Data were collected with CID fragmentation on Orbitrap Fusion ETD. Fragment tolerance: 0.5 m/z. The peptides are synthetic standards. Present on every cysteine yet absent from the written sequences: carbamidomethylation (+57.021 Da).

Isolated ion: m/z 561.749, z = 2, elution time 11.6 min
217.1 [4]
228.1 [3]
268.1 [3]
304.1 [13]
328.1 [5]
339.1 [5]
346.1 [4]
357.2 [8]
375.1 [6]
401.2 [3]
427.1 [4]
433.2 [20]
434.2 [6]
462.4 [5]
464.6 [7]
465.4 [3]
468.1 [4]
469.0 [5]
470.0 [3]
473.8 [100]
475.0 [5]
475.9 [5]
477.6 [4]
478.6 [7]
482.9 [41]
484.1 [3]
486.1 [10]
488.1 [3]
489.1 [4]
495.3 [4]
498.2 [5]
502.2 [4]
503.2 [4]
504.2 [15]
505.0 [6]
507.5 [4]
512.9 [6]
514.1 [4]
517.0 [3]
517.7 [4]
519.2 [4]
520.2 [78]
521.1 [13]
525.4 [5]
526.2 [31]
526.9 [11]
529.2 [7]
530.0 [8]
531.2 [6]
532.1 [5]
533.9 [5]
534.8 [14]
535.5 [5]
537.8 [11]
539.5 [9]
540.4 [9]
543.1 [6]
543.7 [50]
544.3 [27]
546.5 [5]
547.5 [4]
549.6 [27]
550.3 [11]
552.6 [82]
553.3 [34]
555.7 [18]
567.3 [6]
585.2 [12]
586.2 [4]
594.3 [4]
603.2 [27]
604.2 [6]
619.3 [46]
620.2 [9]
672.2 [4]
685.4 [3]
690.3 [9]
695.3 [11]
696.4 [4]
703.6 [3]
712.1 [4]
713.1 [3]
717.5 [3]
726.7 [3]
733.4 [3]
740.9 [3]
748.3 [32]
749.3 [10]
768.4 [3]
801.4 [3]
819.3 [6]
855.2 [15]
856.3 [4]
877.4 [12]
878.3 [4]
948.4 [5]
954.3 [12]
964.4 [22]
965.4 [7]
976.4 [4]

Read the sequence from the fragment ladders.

For the precursor at m/z 561.749 in charge state 2+, the neutral mass is 1121.483 Da.

y-ion ladder, read starting at the C-terminus, from H2O plus a proton (19.018):
y2 304.1: +285.1 = maybe E + R, or V + W; order not shown
y3 433.2: +129.1 = E
y4 520.2: +87.0 = S
y5 619.3: +99.1 = V
y6 748.3: +129.0 = E
y7 877.4: +129.1 = E
y8 964.4: +87.0 = S
Spacing between the final y ion and MH+: 158.1 = maybe A + S, or G + T; order not shown

b series, read from the N-terminus, beginning at a proton (1.007):
b 375.1: +374.1 = an unresolved gap
b 504.2: +129.1 = E
b 603.2: +99.0 = V
b 690.3: +87.1 = S
b 819.3: +129.0 = E
b 948.4: +129.1 = E
What is left from the last b ion to MH+ less water: 156.1 = R

Together the steps give [gap 158.1]SEEVSEER, with each open stretch written as its mass.

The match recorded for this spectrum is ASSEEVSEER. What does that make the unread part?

AS accounts for the 158.1 gap (calc. 158.069).
Peptide mass: 1121.484 Da (calculated).

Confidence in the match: firm, 99%
Peak labels: b_3-H2O 228.1; y_2 304.1; b_4-H2O 357.2; b_4 375.1; y_3 433.2; y_3 isotope 434.2; y_8²⁺ 482.9; b_5-H2O 486.1; y_4-H2O 502.2; y_4-NH3 503.2; b_5 504.2; b_5 isotope 505.0; y_4 520.2; y_4 isotope 521.1; y_9²⁺ 526.2; prec-H2O²⁺ 552.6; b_6-H2O 585.2; b_6-H2O isotope 586.2; b_6 603.2; b_6 isotope 604.2; y_5 619.3; y_5 isotope 620.2; b_7-H2O 672.2; b_7 690.3; y_6 748.3; y_6 isotope 749.3; b_8-H2O 801.4; b_8 819.3; y_7 877.4; y_7 isotope 878.3; b_9 948.4; y_8 964.4; y_8 isotope 965.4